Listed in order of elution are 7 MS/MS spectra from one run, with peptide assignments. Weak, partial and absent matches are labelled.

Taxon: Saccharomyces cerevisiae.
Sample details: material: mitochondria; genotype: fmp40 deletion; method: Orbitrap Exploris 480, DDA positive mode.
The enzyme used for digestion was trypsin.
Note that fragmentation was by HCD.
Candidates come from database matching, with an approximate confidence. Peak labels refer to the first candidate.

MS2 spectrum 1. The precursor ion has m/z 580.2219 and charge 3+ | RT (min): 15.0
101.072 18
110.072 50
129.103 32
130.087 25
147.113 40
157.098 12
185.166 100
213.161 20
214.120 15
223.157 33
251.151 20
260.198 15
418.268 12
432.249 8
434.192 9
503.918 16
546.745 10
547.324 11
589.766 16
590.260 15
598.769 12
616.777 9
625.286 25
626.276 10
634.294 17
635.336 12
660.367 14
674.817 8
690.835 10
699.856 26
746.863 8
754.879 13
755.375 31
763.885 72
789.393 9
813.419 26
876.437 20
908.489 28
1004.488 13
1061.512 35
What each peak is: -
Leading candidate: unidentified

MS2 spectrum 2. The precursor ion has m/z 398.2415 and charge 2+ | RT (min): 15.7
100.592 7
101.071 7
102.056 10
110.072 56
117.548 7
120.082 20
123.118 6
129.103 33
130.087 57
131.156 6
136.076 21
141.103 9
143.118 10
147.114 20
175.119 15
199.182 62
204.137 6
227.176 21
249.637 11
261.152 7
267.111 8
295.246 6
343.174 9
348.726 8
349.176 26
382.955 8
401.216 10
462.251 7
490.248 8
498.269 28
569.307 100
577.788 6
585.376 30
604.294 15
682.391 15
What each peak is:
* 569.307 = y5
* 199.182 = a2
* 498.269 = y4
* 227.176 = b2
* 682.391 = y6
* 175.119 = y1
* 249.637 = y4++
* 401.216 = y3
* 102.056 = imm E
Leading candidate: IIAPPER
How sure: high, 90%
Close rivals: n/a
Protein match: Actin (ACT1, P60010)
Taxon: Saccharomyces cerevisiae

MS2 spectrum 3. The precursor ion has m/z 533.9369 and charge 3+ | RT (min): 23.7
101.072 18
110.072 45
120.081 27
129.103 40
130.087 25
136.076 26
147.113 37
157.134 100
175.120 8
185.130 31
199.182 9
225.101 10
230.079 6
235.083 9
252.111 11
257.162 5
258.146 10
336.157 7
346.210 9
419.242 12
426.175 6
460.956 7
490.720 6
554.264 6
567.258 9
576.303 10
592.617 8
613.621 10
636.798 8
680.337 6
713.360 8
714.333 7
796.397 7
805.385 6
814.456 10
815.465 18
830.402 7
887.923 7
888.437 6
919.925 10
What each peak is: -
Leading candidate: unassigned

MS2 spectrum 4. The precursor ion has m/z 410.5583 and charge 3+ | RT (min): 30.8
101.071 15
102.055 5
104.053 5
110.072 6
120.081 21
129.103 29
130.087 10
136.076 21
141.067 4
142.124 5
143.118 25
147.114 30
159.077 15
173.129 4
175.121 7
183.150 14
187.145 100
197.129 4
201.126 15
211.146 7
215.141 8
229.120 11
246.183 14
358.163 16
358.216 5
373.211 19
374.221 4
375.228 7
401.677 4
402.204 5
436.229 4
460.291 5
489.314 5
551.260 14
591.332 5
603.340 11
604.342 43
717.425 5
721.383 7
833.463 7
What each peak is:
* 147.114 = y1
* 129.103 = y1-H2O
* 159.077 = a2
* 130.087 = y1-NH3
* 833.463 = y8
* 104.053 = imm M
* 460.291 = y5
* 102.055 = imm E
* 591.332 = y6
Leading candidate: DAPIIEMAGGKK
How sure: moderate, 80%
Close rivals: n/a

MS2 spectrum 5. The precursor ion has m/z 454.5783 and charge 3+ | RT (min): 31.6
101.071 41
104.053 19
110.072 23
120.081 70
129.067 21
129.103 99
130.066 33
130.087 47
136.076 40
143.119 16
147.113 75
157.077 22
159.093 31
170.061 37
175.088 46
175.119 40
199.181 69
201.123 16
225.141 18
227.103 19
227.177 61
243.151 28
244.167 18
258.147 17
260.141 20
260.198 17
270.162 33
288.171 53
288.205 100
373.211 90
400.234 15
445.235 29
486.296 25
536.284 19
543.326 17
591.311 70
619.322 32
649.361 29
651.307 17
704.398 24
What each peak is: -
Leading candidate: unknown

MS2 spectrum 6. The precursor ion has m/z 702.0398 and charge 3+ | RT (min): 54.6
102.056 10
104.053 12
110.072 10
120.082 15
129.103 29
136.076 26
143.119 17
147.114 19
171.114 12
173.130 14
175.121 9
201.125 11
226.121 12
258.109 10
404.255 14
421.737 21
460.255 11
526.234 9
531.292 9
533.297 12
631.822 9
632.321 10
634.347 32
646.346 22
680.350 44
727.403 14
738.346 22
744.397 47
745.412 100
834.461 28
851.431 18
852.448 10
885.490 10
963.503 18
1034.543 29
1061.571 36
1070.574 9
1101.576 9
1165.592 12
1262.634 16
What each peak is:
* 634.347 = y6
* 129.103 = y1-H2O
* 136.076 = imm Y
* 147.114 = y1
* 533.297 = y5
* 110.072 = imm H
Leading candidate: HSGKVYPITLSTDATSADLK
How sure: very low, 25%
Close rivals: n/a

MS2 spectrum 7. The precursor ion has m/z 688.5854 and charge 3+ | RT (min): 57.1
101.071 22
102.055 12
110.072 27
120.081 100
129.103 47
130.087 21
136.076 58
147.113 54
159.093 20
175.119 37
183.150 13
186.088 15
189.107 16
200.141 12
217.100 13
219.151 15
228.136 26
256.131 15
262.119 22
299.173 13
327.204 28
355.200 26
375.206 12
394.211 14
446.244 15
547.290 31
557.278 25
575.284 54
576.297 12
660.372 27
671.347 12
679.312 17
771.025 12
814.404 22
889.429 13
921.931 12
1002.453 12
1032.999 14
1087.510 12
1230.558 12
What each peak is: -
Leading candidate: no confident match